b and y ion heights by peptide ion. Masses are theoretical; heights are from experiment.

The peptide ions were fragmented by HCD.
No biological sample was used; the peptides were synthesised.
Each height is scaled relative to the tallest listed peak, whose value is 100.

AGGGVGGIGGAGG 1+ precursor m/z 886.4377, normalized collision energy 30
129.066 5 b2
133.061 7 y2
186.087 14 b3
204.098 11 y3
243.109 61 b4
261.119 18 y4
318.141 62 y5
342.177 68 b5
399.199 31 b6
431.225 53 y6
456.220 86 b7
488.246 49 y7
545.268 100 y8
569.304 80 b8
626.326 32 b9
644.336 16 y9
683.347 30 b10
701.358 11 y10
754.384 39 b11
758.379 15 y11
811.406 9 b12
815.401 6 y12

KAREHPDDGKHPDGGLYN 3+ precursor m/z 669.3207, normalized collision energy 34
133.061 79 y1
296.124 38 y2
311.675 8 b5 2+
356.240 7 b3
417.714 15 b7 2+
475.228 10 b8 2+
622.342 51 b5
636.316 13 b11 2+
735.331 10 y7
742.355 16 b13 2+
799.377 15 b15 2+
834.422 13 b7
855.919 100 b16 2+
937.451 56 b17 2+
949.449 24 b8
1134.565 6 b10

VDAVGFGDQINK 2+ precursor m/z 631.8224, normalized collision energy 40
147.113 17 y1
215.103 100 b2
261.156 25 y2
286.140 56 b3
374.240 10 y3
502.298 6 y4
582.288 1 y11 2+
617.325 3 y5
674.347 10 y6
821.415 4 y7
878.437 19 y8
977.505 3 y9
1002.489 1 b10
1048.542 1 y10

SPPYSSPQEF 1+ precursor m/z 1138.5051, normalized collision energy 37
166.086 34 y1
185.092 100 b2
282.145 74 b3
423.187 10 y3
445.208 63 b4
520.240 50 y4
532.240 35 b5
607.272 6 y5
619.272 8 b6
954.420 5 y8
1051.473 13 y9

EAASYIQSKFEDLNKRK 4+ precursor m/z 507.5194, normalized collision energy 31
147.113 5 y1
201.087 11 b2
216.158 1 y3 2+
272.124 1 b3
273.180 4 y4 2+
303.214 4 y2
329.722 33 y5 2+
387.235 10 y6 2+
393.228 1 y9 3+
422.238 4 y10 3+
431.309 4 y3
451.756 2 y7 2+
464.925 10 y11 3+
502.619 74 y12 3+
525.291 15 y8 2+
545.352 9 y4
556.974 75 y13 3+
585.984 100 y14 3+
589.338 18 y9 2+
609.664 38 y15 3+
632.854 62 y10 2+
658.436 6 y5
696.883 69 y11 2+
753.425 55 y12 2+
773.463 5 y6
834.957 11 y13 2+
878.473 5 y14 2+
902.505 4 y7
1049.574 5 y8
1177.669 1 y9
1264.701 2 y10